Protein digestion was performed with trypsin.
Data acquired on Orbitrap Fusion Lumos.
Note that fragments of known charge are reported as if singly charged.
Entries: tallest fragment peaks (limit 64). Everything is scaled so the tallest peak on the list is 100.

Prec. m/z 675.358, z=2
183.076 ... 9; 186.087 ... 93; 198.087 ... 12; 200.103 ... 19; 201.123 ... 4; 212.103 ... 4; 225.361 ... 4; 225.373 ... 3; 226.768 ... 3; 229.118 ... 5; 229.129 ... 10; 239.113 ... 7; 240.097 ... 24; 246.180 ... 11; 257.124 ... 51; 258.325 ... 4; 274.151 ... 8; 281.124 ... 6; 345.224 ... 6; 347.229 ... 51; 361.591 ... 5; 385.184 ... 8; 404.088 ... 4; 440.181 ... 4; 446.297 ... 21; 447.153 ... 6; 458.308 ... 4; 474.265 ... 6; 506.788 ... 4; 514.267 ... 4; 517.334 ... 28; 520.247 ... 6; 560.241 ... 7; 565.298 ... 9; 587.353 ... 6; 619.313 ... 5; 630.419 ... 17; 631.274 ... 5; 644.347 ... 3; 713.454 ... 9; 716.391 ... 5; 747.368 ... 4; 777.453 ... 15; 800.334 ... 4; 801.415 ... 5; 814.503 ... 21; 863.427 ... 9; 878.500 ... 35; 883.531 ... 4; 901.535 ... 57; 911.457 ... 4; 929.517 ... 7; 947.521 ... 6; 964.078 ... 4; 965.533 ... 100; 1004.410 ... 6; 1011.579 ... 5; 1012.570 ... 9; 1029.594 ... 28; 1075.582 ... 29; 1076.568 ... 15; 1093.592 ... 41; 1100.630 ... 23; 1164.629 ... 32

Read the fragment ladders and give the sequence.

The precursor m/z of 675.358 at charge 2+ translates to a neutral mass of 1348.701 Da.

y ions in order from the C-terminus, measured from water plus a proton (19.018):
y2 246.180: +227.162 = a gap that could be K + V
y3 347.229: +101.049 = T
y4 446.297: +99.068 = V
y5 517.334: +71.037 = A
y6 630.419: +113.085 = L/I
y7 777.453: +147.034 = M(+15.99)
y8 878.500: +101.047 = T
y9 965.533: +87.033 = S
y10 1093.592: +128.059 = Q
y11 1164.629: +71.037 = A
Spacing between the final y ion and MH+: 185.08 = a gap that could be A + N, or G + Q

b series, reading in from the N-terminus, initial value a proton (1.007):
b2 186.087: +185.080 = a gap that could be A + N, or G + Q
b3 257.124: +71.037 = A
b4 385.184: +128.060 = Q

Putting the steps together: [gap 185.080]AQSTM(ox)LAVT[gap 227.162]. This is not a full sequence. Each L may be isoleucine.

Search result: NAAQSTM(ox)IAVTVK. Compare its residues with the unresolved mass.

- NA: calculated 185.080, observed 185.080
- VK: calculated 227.163, observed 227.162
Peptide mass: 1348.702 Da (calculated).

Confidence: 0.99
Peaks accounted for:
186.087: b2
200.103: internal-AQ
201.123: internal-VT
229.129: a3
239.113: b3-H2O
240.097: b3-NH3
246.180: y2
257.124: b3
347.229: y3
385.184: b4
446.297: y4
474.265: y9-H2O^2
517.334: y5
630.419: y6
713.454: y7-CH4SO
777.453: y7
814.503: y8-CH4SO
878.500: y8
901.535: y9-CH4SO
947.521: y9-H2O
965.533: y9
1029.594: y10-CH4SO
1075.582: y10-H2O
1076.568: y10-NH3
1093.592: y10
1100.630: y11-CH4SO
1164.629: y11